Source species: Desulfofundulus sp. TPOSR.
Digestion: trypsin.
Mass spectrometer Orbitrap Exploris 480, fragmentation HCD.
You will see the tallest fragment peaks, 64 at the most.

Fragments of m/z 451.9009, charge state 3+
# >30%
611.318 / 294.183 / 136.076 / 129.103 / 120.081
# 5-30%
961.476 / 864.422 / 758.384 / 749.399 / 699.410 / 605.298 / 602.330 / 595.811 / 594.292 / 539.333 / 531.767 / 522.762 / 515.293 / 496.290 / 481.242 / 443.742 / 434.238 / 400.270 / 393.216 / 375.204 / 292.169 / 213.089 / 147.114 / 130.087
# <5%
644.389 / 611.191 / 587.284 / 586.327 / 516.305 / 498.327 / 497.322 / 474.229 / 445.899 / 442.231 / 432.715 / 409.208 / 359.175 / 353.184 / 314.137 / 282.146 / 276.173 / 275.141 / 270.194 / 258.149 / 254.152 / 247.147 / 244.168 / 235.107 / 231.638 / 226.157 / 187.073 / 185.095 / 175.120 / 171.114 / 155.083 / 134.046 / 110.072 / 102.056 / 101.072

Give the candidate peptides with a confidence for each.
YKTPDFSDRPK
ID confidence: 99%

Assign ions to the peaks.
Imm-F: 120.081
y1-H2O: 129.103
y1-NH3: 130.087
Imm-Y: 136.076
y1: 147.114
PD-CO internal: 185.095
PD internal: 213.089
y2-H2O: 226.157
y2: 244.168
y4^2: 258.149
b2-NH3: 275.141
b2: 292.169
TPD internal: 314.137
y6^2: 375.204
b3: 393.216
y3: 400.270
y7^2: 432.715
KTPD internal: 442.231
precursor-H2O^3: 445.899
y8^2: 481.242
y4: 515.293
y9-H2O^2: 522.762
y9^2: 531.767
b5-H2O: 587.284
y10^2: 595.811
y5: 602.330
b5: 605.298
y6: 749.399
y7: 864.422
y8: 961.476

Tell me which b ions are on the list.
b2, b3 and b5.

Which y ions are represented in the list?
y1, y2, y3, y4, y5, y6, y7, y8, y9 and y10.

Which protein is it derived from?
Leucine--tRNA ligase (leuS, A0A1M6FH36, Desulfofundulus thermosubterraneus), residues 73 to 83.